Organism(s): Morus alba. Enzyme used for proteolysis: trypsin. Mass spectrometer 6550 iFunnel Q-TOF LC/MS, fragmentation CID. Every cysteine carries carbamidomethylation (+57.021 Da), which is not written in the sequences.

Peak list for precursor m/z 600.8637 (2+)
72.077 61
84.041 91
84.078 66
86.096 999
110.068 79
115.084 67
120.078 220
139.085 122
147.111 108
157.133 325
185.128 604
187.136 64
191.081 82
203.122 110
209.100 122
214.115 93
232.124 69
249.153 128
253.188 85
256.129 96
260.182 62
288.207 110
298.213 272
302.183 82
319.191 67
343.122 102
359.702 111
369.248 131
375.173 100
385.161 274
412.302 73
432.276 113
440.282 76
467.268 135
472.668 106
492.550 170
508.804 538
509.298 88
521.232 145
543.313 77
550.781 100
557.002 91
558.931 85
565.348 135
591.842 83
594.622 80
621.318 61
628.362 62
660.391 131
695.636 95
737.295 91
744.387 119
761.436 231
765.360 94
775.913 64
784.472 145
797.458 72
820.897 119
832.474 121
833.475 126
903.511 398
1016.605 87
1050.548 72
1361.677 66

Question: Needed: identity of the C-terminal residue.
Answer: It is lysine (K).

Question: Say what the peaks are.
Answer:
  86.10 L/I immonium
  185.13 b2
  508.80 y10^2+
  903.51 y9
  157.13 a2
  298.21 b3
  761.44 y7
  565.35 y11^2+
  660.39 y6
  369.25 b4
  833.48 y8 M+1
  832.47 y8
  432.28 y4
  147.11 y1
  1016.61 y10
  440.28 b5
  319.19 y3

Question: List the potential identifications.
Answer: ALIAATDLLTAK (0.99)